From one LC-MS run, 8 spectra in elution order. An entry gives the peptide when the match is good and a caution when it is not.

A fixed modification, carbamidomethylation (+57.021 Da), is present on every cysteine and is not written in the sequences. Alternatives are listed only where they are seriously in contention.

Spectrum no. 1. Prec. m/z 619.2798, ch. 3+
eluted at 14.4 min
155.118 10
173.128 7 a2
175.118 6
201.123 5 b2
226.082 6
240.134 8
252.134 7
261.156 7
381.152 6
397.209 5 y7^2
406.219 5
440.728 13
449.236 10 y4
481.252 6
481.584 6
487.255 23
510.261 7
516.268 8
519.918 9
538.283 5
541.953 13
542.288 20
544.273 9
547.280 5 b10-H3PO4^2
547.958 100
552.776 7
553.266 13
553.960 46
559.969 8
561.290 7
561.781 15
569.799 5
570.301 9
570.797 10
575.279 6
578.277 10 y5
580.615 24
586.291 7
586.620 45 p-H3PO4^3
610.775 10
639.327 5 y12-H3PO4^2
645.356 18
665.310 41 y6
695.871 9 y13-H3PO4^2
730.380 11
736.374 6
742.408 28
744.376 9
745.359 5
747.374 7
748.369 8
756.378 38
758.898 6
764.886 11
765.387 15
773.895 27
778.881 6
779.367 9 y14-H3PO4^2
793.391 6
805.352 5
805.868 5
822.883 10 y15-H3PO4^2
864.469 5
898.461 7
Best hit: LSS(ph)LRAS(ph)TSKSESSQK
Confidence: 45%
Alternatives: LSS(ph)LRAST(ph)SKSESSQK (confidence 25%); LSS(ph)LRASTS(ph)KSESSQK (confidence 20%)
Protein match: Small ribosomal subunit protein eS6 (Rps6, P62754) | Observed mass: 1854.818 Da

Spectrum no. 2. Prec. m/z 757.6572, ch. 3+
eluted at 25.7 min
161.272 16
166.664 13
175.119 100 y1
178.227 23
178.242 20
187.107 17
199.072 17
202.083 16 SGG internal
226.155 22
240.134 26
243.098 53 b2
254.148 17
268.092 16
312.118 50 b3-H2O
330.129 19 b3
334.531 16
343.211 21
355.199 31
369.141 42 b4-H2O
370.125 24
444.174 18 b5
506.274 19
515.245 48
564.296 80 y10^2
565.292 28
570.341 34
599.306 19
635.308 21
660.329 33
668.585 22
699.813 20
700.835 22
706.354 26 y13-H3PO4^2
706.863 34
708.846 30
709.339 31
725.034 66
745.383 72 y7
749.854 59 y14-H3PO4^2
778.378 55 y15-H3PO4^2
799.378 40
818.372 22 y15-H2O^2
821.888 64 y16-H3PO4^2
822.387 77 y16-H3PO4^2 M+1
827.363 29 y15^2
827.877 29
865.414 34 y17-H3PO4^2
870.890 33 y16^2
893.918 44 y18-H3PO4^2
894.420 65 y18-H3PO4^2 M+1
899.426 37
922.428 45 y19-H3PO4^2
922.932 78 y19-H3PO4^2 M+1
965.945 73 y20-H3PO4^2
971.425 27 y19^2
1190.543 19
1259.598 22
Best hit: (ac)-AESGGSSGSSQS(ph)PERPSSLADR
Confidence: 70%
Alternatives: (ac)-AESGGSSGSS(ph)QSPERPSSLADR (confidence 25%)
Protein match: Kelch-like protein 26 (Klhl26, Q8BGY4) | Observed mass: 2269.950 Da

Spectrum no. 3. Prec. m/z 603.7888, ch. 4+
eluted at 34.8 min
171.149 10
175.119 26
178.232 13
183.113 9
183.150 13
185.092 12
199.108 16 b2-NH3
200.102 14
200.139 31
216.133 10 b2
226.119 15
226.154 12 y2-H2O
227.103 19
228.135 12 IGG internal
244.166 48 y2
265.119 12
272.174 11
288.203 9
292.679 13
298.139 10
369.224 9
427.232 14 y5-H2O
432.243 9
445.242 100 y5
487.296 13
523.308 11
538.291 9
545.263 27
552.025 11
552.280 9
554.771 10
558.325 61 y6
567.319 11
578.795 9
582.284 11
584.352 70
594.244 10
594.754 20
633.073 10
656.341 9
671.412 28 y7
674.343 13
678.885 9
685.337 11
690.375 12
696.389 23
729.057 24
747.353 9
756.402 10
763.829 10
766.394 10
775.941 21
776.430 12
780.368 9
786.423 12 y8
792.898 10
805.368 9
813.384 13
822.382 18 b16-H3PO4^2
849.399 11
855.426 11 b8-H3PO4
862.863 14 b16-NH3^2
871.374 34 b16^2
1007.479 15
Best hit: SKES(ph)LQEAGKSDANTDLIGGSPK
Confidence: 70%
Alternatives: S(ph)KESLQEAGKSDANTDLIGGSPK (confidence 15%); other (confidence 15%)
Protein match: Monocarboxylate transporter 1 (Slc16a1, P53986) | Observed mass: 2411.126 Da

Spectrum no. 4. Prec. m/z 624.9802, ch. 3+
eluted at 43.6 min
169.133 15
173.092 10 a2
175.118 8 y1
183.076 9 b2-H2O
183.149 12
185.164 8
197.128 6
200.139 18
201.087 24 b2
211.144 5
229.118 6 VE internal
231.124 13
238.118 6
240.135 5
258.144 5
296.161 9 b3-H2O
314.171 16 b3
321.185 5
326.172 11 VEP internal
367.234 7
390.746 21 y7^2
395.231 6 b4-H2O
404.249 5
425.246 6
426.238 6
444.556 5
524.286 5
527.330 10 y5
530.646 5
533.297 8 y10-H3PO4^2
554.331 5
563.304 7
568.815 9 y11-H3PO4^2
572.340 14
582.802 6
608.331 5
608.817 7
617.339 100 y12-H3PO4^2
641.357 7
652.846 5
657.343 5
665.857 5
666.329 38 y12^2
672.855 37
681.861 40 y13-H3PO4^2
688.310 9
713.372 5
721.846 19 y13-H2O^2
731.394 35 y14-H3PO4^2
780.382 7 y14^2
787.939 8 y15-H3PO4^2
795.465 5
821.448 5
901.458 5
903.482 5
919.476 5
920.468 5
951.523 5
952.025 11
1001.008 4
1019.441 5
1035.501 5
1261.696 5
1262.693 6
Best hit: EALVEPASES(ph)PRPALAR
Confidence: 75%
Alternatives: EALVEPAS(ph)ESPRPALAR (confidence 20%)
Protein match: Na(+)/H(+) exchange regulatory cofactor NHE-RF1 (Nherf1, P70441) | Observed mass: 1871.919 Da

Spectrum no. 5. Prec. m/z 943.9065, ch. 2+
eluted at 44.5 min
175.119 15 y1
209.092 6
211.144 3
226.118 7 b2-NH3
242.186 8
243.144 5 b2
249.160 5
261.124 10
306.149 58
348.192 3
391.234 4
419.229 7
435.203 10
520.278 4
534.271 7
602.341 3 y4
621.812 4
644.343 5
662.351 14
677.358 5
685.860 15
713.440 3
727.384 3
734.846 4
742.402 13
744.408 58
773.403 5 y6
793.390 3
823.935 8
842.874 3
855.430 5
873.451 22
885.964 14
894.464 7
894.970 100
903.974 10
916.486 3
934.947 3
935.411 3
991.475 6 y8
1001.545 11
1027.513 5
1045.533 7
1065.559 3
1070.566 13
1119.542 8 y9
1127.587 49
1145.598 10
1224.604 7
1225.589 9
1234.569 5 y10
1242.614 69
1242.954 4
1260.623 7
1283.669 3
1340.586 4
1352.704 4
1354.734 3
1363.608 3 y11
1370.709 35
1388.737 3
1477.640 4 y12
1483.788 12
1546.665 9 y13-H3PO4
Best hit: NKS(ph)NEDQSMGNWQIR
Confidence: 90%
PTMs: phosphorylation on S3 | Protein match: Prelamin-A/C (Lmna, P48678) | Observed mass: 1885.798 Da

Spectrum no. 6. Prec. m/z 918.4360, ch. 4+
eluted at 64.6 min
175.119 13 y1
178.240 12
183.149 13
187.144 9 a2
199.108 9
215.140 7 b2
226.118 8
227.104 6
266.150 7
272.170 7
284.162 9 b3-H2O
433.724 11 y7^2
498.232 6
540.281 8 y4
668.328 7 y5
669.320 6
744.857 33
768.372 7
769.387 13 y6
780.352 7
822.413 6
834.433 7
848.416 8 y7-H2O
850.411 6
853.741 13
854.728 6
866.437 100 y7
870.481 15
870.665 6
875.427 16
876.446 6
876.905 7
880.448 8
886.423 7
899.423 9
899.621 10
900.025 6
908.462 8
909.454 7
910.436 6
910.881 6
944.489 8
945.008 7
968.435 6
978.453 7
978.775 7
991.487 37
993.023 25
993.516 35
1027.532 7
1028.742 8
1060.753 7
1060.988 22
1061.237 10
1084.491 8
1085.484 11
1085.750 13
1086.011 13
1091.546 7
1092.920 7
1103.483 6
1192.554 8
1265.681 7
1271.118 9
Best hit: ITSVSTGNLCTEEQS(ph)PPPRPEAYPIPTQTYTR
Confidence: 25%
Alternatives: ITSVSTGNLCTEEQSPPPRPEAY(ph)PIPTQTYTR (confidence 10%); ITS(ph)VSTGNLCTEEQSPPPRPEAYPIPTQTYTR (confidence 10%); ITSVS(ph)TGNLCTEEQSPPPRPEAYPIPTQTYTR (confidence 5%); other (confidence 50%)
Observed mass: 3669.715 Da

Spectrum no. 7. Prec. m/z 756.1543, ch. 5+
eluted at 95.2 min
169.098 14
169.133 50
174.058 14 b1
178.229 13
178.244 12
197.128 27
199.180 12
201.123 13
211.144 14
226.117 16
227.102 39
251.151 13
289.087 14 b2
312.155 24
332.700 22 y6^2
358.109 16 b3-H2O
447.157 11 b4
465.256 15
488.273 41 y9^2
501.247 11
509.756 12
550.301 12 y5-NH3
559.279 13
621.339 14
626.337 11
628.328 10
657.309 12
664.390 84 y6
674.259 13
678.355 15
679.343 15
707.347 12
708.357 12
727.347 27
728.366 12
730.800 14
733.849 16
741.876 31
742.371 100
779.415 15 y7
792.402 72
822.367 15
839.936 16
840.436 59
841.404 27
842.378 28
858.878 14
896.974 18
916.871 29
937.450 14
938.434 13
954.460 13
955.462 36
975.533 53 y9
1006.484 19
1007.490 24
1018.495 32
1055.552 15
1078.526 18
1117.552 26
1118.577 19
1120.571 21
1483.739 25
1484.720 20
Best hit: (ac)-MDSASQDINLNS(ph)PNKGVLSDFMTDVPVDPGVVHR
Confidence: 35%
Alternatives: (ac)-MDSAS(ph)QDINLNSPNKGVLSDFMTDVPVDPGVVHR (confidence 10%); (ac)-MDSASQDINLNSPNKGVLS(ph)DFMTDVPVDPGVVHR (confidence 5%); other (confidence 50%)
Observed mass: 3775.735 Da

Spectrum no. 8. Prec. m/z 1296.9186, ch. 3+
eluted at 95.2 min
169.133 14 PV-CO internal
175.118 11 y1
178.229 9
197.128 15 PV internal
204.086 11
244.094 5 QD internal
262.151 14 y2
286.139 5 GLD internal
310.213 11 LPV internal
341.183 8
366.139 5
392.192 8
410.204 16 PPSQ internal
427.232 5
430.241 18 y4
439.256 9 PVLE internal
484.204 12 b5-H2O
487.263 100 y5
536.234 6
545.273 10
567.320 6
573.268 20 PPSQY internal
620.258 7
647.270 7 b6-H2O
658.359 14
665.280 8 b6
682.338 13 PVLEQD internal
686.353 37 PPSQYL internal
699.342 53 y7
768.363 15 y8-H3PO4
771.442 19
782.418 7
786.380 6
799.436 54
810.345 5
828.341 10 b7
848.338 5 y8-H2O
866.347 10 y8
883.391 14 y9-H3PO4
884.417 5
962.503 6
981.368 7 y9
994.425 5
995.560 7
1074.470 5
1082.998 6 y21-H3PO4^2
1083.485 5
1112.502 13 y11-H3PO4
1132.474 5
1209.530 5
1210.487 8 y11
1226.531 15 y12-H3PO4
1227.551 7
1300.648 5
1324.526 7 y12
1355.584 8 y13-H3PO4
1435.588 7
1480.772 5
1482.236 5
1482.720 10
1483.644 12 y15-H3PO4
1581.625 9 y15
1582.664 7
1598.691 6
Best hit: ESGLDYYPPSQYLLPVLEQDGAENTQDS(ph)PDGPASR
Confidence: 90%
PTMs: phosphorylation on S28 | Protein match: E3 ubiquitin-protein ligase LRSAM1 (Lrsam1, Q80ZI6) | Observed mass: 3887.734 Da

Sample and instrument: Sample origin: Mus musculus. Recorded for this sample: strain: C57; material: sensorimotor cortex homogenate; treatment: monomeric alpha-synuclein (control); time: 3 months post-injection; extract: phosphopeptide enrichment (PolyMAC). Protease: trypsin. The mass spectrometer used was Orbitrap Fusion Lumos, with HCD as the fragmentation method.